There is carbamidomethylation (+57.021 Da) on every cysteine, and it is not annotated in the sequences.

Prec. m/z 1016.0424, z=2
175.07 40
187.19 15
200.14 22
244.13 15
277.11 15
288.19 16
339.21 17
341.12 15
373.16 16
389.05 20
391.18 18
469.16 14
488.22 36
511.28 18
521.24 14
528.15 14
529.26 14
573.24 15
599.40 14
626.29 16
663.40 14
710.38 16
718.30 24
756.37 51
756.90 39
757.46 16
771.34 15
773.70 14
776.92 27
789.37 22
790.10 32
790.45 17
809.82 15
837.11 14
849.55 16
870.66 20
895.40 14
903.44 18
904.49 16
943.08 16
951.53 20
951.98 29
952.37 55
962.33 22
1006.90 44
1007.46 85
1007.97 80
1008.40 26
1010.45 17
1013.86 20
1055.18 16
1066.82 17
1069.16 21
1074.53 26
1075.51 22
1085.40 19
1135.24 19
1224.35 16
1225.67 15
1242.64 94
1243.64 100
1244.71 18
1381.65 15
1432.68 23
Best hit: ENFELRPAGIIQNFNLR
Match confidence: confident
Modifications: none; Mass error: +0.2 ppm; Share of listed intensity explained: 36%; Backbone bonds with an ion: 10 of 16; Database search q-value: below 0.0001; Organism: Trichodesmium erythraeum
Peak labels: y1 (175.07), b2 (244.13), y2 (288.19), b3-H2O (373.16), b3 (391.18), y10^2 (573.24), y5 (663.40), y13^2 (756.37), b6-H2O (771.34), b6 (789.37), y16^2 (951.53), parent-H2O^2 (1007.46), parent-NH3^2 (1007.97), y9 (1074.53), y9 13C (1075.51), y11-NH3 (1225.67), y11 (1242.64), y12-NH3 (1381.65)

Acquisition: The sample analysed here came from Trichodesmium erythraeum IMS101. Experimental condition: strain: IMS101. Proteins were proteolysed with trypsin. The instrument was Orbitrap Fusion. Expect fragment mass errors of up to 0.5 m/z.